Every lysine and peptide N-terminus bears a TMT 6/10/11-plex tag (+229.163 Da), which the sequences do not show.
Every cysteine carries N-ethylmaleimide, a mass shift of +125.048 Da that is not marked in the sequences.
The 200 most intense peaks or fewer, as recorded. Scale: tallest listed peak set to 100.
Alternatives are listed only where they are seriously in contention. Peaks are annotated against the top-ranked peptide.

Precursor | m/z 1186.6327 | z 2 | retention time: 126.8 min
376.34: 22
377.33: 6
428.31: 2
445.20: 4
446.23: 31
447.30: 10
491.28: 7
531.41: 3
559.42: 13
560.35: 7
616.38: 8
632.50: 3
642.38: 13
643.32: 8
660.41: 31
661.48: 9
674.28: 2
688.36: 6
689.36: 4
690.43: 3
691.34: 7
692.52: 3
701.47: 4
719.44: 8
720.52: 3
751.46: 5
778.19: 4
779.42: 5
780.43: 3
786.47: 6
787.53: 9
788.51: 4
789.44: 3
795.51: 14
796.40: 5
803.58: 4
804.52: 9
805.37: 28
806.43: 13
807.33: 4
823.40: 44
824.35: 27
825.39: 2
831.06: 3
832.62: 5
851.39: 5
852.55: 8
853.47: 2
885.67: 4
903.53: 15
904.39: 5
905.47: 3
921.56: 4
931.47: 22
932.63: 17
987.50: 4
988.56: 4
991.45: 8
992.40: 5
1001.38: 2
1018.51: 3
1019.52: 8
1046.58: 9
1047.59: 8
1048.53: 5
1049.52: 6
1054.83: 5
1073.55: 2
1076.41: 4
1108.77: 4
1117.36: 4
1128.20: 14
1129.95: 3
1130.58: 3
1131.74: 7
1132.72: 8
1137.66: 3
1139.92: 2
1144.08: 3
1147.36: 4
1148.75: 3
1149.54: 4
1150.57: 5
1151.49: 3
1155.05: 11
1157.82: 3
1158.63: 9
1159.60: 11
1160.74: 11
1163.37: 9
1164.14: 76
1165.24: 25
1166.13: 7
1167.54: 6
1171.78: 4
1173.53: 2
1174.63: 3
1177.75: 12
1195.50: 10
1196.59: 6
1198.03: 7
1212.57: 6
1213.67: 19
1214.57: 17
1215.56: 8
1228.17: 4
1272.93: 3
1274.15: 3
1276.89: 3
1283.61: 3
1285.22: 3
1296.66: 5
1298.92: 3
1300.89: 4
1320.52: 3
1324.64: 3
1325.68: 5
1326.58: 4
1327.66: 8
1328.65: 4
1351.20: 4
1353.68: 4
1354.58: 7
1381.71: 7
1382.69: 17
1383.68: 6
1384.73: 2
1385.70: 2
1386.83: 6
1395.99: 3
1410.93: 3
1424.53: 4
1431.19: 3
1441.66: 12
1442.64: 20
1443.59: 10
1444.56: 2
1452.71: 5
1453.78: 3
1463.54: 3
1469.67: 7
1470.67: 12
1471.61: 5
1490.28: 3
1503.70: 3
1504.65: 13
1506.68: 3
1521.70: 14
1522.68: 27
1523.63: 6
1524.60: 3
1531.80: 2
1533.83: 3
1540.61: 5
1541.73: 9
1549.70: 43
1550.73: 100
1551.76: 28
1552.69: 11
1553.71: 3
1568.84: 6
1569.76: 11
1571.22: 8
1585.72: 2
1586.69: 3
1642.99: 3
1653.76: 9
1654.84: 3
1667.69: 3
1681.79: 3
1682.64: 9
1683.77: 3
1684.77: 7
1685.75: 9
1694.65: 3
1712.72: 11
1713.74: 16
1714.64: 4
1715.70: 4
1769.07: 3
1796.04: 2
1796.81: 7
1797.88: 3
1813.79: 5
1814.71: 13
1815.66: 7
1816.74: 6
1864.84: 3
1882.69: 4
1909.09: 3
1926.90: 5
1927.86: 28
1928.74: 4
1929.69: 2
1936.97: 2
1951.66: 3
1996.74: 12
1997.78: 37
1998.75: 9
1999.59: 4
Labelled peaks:
376.34,y1 +K
491.28,y2 +D
719.44,y4 +S[+27.9949]I
931.47,y6 +VI
1046.58,y7 +D
1324.64,y9 +FM
1381.71,y10 +G
1452.71,y11 +A
1549.70,y12 +P
1712.72,y13 +Y
1926.90,y15 +IT
446.23,b2 +TD
559.42,b3 +I
660.41,b4 +T
823.40,b5 +Y
991.45,b7 +PA
1195.50,b9 +GF
1441.66,b11 +MD
1540.61,b12 +V
1653.76,b13 +I
1996.74,b16 +S[+27.9949]ID
1159.60,y8-H2O
1531.80,y12-H2O
642.38,b4-H2O
805.37,b5-H2O
1522.68,b12-H2O
531.41,a3
795.51,a5
377.33,y1 13C
447.30,b2 13C
661.48,b4 13C
720.52,y4 13C
806.43,b5-H2O 13C
824.35,b5 13C
992.40,b7 13C
1196.59,b9 13C
1453.78,y11 13C
1523.63,b12-H2O 13C
1654.84,b13 13C
Proposed peptide: TDITYPAGFMDVIS[+27.9949]IDK (prob. 70%)
Precursor neutral mass: 2371.251 Da

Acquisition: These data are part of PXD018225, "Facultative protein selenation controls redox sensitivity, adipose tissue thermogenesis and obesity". Biological source: Mus musculus. The study developed a mass spectrometric method to detect selenium incorporated into proteins in place of sulfur, focusing on thermogenic adipose tissue in mice. It examined facultative selenocysteine incorporation at cysteine sites such as UCP1 C253 and the effect of dietary selenium supplementation. Proteolytic enzyme: trypsin. Data were collected with CID fragmentation on LTQ Orbitrap Velos. Expect fragment mass errors of up to 0.5 m/z.